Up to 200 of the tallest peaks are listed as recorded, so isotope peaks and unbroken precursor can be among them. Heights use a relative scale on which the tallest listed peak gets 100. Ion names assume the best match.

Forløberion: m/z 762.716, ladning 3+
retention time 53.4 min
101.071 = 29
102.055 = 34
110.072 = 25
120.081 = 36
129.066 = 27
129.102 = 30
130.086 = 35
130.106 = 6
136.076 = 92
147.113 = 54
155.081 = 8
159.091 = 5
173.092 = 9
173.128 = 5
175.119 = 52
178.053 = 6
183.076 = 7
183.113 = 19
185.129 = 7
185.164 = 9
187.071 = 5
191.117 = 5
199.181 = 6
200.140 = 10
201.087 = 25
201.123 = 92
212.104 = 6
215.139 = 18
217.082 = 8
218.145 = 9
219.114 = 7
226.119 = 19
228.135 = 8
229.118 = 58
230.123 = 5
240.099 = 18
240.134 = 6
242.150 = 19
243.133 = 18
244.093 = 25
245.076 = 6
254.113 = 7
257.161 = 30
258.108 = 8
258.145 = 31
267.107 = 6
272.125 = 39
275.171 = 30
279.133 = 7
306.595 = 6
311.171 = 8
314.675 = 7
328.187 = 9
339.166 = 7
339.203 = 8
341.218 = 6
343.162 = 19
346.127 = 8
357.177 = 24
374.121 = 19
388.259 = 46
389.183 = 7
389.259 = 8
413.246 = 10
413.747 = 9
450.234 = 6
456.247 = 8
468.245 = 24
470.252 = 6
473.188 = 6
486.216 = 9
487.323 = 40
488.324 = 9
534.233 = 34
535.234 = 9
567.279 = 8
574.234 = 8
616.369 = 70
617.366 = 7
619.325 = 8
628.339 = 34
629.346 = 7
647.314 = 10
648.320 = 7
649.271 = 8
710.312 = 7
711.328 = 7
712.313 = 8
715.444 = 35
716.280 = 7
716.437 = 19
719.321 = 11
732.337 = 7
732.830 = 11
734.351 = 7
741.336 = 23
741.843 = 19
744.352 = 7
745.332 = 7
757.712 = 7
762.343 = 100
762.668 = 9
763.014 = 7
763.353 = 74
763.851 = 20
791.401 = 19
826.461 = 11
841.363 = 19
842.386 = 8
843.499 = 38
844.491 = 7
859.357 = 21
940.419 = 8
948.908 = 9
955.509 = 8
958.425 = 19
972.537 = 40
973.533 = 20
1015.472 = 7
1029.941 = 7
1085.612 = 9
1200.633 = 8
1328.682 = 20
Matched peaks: y1 +K 147.113, y2 +Q 275.171, y3 +L 388.259, y4 +V 487.323, y5 +E 616.369, y6 +V 715.444, y7 +Q 843.499, y8 +E 972.537, y9 +L 1085.612, y10 +D 1200.633, y12 +GA 1328.682, b2 +EA 201.087, b3 +A 272.125, b8 859.357, b9 +V 958.425, b10 +G 1015.472, y1-H2O 129.102, y1-NH3 130.086, y2-H2O 257.161, y2-NH3 258.145, y7-NH3 826.461, y7-H2O²⁺ 413.246, y8-NH3 955.509, b2-H2O 183.076, b3-H2O 254.113, b5-H2O 468.245, b7-H2O 712.313, b8-H2O 841.363, b9-H2O 940.419, a1 102.055, a2 173.092, internal VGA 228.135, internal GAD 244.093, internal VEV 328.187, internal EQV-H2O 339.166, internal VLQ 341.218, internal VGAD 343.162, internal TN[Deamidated]E 346.127, internal EQV 357.177, internal N[Deamidated]EE 374.121, internal QVEV 456.247, internal N[Deamidated]EEV 473.188, internal DLEQ 486.216, Imm-Q 101.071, y1-H2O iso1 130.106, y3 iso1 389.259, y7-H2O²⁺ iso1 413.747, y4 iso1 488.324, y8 iso1 973.533
Best match: EAALTN[Deamidated]EEVGADLEQVEVLQK
P(correct): 90%
Modifications: deamidation on N6; Calculated monoisotopic mass: 2285.1275 Da; Intensity explained: 45%; Backbone bonds with an ion: 15 of 20; Observed mass: 2285.126 Da

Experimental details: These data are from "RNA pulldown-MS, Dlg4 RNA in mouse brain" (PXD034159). In terms of species, the sample is from Mus musculus. Sample details: material: brain lysate; extract: RNA pulldown eluate (biotin elution). Digestion protease: trypsin. What were the spectra measured on? Q Exactive HF.